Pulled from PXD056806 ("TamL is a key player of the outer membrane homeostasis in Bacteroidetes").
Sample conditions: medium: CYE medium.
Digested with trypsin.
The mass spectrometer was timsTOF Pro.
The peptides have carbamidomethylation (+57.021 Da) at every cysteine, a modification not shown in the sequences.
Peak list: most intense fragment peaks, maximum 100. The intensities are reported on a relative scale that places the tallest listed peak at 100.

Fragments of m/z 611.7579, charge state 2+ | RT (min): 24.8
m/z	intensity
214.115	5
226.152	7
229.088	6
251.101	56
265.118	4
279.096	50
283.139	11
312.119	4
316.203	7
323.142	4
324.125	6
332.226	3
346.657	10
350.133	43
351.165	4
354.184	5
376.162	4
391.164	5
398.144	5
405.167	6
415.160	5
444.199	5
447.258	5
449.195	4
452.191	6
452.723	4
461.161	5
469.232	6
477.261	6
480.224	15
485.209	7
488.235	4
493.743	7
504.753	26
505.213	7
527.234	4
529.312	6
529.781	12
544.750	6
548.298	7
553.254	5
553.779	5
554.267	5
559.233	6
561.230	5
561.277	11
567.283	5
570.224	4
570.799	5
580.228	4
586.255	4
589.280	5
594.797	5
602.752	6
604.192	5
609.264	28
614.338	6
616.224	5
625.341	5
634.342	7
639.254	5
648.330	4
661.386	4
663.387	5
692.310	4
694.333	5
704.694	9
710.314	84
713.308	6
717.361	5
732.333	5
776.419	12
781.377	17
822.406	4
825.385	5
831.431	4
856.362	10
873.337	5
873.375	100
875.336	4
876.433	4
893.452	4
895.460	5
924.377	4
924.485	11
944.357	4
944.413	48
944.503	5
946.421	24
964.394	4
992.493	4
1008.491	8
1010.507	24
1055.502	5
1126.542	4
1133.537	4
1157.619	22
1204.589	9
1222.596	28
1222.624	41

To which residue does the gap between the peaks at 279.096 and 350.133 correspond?
The step is 71.037; alanine (A) has residue mass 71.037 and matches it.

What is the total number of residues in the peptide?
The peptide has 10 residues.

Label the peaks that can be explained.
251.101 = a2 | 265.118 = YT internal | 279.096 = b2 | 346.657 = y6-H2O 2+ | 350.133 = b3 | 376.162 = y3-NH3 | 480.224 = y4 | 602.752 = precursor-H2O 2+ | 609.264 = y5 | 692.310 = y6-H2O | 710.314 = y6 | 873.375 = y7 | 944.413 = y8

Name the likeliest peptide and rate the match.
1. DYAYTESSMR (85%)
2. DYAYTEASM[+15.9949]R (10%)
More than one peptide fits the precursor and some of the fragments.

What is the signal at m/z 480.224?
Peak m/z 480.224 -> y4: the last 4 residues (SSMR), charge 1+.

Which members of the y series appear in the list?
y4, y5, y6, y7 and y8.

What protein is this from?
Acyl-CoA dehydrogenase (SAMN05444388_102312, A0A1M5IYV0), residues 61 to 70.

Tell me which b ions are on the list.
b2 and b3.